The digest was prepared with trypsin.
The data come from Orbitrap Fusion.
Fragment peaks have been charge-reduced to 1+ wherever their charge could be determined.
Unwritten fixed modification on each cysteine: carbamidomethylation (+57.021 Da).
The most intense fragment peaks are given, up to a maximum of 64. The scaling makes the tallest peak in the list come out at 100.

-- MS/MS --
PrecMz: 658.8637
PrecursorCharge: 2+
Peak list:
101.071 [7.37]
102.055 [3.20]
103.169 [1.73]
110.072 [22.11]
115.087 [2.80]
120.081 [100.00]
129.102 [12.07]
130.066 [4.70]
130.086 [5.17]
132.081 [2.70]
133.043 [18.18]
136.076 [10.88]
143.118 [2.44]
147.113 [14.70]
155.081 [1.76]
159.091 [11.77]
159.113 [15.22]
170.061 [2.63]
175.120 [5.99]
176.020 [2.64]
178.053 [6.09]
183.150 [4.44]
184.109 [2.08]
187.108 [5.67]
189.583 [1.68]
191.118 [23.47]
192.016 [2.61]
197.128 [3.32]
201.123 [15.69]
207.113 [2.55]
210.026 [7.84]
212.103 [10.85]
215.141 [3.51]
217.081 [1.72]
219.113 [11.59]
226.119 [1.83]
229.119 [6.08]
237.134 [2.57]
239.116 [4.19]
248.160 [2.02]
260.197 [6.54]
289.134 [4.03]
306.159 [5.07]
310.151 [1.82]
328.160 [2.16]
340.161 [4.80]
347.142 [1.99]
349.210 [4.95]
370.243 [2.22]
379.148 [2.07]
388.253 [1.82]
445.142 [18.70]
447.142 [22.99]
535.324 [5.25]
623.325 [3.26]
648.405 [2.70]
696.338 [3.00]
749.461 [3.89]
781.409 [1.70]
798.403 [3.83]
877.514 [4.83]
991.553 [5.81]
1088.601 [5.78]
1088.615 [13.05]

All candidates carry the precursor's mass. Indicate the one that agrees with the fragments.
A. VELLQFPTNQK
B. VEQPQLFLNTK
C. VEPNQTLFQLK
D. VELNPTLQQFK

Answer: C
The matched b and y ions number 3 for A, 4 for B, 10 for C and 3 for D.

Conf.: confident, 99%
Fragment matches: Q immonium = 101.071, E immonium = 102.055, F immonium = 120.081, y1-H2O = 129.102, y1-NH3 = 130.086, y1 = 147.113, a2 = 201.123, b2 = 229.119, y2 = 260.197, internal PNQ = 340.161, y3-H2O = 370.243, y3 = 388.253, y4 = 535.324, y5 = 648.405, y6 = 749.461, y7 = 877.514, y8 = 991.553, y9 = 1088.615